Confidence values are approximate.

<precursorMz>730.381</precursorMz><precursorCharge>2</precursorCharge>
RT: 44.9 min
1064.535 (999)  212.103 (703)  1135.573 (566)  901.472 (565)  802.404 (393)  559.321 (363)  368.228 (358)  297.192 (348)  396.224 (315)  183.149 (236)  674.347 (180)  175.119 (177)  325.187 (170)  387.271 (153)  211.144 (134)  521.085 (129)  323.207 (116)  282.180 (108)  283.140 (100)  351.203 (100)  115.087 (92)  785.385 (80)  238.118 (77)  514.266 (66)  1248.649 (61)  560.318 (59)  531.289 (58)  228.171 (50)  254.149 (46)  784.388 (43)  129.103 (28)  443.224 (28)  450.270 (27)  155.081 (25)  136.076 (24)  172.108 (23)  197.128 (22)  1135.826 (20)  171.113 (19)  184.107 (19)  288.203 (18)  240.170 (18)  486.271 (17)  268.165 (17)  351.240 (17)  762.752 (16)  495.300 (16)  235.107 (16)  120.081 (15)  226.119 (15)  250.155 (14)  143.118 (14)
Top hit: GGPLAYVQDGDVIR, 99%
PTMs: none
Molecular formula: C64H102N18O21
Theoretical neutral mass: 1458.7467 Da
Matched intensity: 84%
Bonds covered: 10 of 13
Protein match: Phosphogluconate dehydratase (edd, A0A0H3CB86)
Taxon: Caulobacter vibrioides
Order not fixed by the main ion series: G1-P3, G10-D11
Matched peaks: 175.119 y1+, 288.203 y2+, 387.271 y3+, 559.321 y5+, 674.347 y6+, 802.404 y7+, 901.472 y8+, 1064.535 y9+, 1135.573 y10+, 1248.649 y11+, 212.103 b3+, 325.187 b4+, 396.224 b5+, 784.388 y7-H2O+, 785.385 y7-NH3+, 184.107 a3+, 297.192 a4+, 368.228 a5+, 155.081 internal-GP, 183.149 internal-PL-CO, 211.144 internal-PL, 235.107 internal-AY, 268.165 internal-GPL, 282.180 internal-PLA, 136.076 imm Y

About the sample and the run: The sample is from Caulobacter vibrioides. Formaldehyde-crosslinked cells grown in M2G with xylose were lysed (French press, Triton X-100), anti-FLAG magnetic bead pull-down, on-bead trypsin digestion, C18 cleanup, LC-MS/MS on Q Exactive Plus. Conditions of this sample: strain: NA1000 derivative; material: cells; extract: anti-FLAG co-immunoprecipitation after formaldehyde crosslinking. Proteins were proteolysed with trypsin. Measured on Q Exactive Plus (HCD).